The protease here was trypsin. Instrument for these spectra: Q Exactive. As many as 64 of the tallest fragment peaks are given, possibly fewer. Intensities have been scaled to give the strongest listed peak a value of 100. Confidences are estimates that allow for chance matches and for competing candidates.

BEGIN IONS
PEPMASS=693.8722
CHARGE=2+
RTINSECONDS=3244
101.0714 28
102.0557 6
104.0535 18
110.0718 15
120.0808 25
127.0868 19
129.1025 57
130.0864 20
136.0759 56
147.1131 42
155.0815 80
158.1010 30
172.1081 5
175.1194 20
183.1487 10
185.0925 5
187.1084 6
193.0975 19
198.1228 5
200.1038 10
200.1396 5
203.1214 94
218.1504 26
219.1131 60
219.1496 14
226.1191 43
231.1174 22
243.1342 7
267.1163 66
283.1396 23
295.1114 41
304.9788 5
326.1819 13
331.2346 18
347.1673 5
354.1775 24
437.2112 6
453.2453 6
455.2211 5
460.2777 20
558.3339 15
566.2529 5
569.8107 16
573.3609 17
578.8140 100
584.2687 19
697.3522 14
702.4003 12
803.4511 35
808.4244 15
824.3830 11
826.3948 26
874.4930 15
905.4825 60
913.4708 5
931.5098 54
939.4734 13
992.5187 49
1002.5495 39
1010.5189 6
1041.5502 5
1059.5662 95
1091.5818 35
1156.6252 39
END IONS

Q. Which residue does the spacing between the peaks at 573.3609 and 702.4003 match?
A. The two peaks differ by 129.0394; this matches glutamate (E), residue mass 129.0426.

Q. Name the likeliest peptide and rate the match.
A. MVPGAGATEIELAK
Confidence: confident, 99%

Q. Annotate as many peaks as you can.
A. 147.11 y1+, 218.15 y2+, 331.23 y3+, 460.28 y4+, 573.36 y5+, 702.40 y6+, 803.45 y7+, 874.49 y8+, 931.51 y9+, 1002.55 y10+, 1059.57 y11+, 1156.63 y12+, 578.81 y12++, 231.12 b2+, 129.10 y1-H2O+, 130.09 y1-NH3+, 200.14 y2-H2O+, 1041.55 y11-H2O+, 569.81 y12-H2O++, 203.12 a2+, 127.09 internal-PG-CO, 155.08 internal-PG, 200.10 internal-AGA, 226.12 internal-PGA, 243.13 internal-EI, 283.14 internal-PGAG, 354.18 internal-PGAGA, 102.06 Imm-E, 104.05 Imm-M

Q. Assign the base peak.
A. At m/z 578.8140: y12++, corresponding to the last 12 residues (PGAGATEIELAK), charge 2+.

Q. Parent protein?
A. T-complex protein 1 subunit theta (DPMN_046421, A0A9D4I0I3), residues 354 to 367.

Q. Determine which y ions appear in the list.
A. y1, y2, y3, y4, y5, y6, y7, y8, y9, y10, y11 and y12.

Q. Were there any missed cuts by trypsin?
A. It has none.